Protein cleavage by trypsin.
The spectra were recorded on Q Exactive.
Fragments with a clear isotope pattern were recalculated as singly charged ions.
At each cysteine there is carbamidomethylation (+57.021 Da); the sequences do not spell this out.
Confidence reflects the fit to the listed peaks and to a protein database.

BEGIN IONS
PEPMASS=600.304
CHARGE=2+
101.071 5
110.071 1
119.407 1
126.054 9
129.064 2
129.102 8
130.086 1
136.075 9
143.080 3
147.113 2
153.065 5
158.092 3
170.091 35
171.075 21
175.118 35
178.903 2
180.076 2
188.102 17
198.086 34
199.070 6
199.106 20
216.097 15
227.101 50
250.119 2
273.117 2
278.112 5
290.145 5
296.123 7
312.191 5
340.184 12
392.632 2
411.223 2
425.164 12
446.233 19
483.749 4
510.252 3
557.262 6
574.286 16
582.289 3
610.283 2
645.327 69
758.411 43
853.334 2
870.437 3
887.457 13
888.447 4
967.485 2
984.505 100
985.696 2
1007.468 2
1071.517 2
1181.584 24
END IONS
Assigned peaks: 175.118 y1+; 290.145 y2+; 446.233 y4+; 574.286 y5+; 645.327 y6+; 758.411 y7+; 887.457 y8+; 984.505 y9+; 216.097 b2+; 158.092 y1-NH3+; 273.117 y2-NH3+; 557.262 y5-NH3+; 967.485 y9-NH3+; 483.749 y9-H2O++; 198.086 b2-H2O+; 199.070 b2-NH3+; 296.123 b3-NH3+; 425.164 b4-NH3+; 1007.468 b10-H2O+; 101.071 a1+; 188.102 a2+; 199.106 int(PE-CO); 227.101 int(PE); 340.184 int(PEI); 411.223 int(PEIA)
ID: QSPEIAQGVDR
Conf.: 0.99
PTMs: none
Order not shown by the fragments: Q1-S2, G8-V9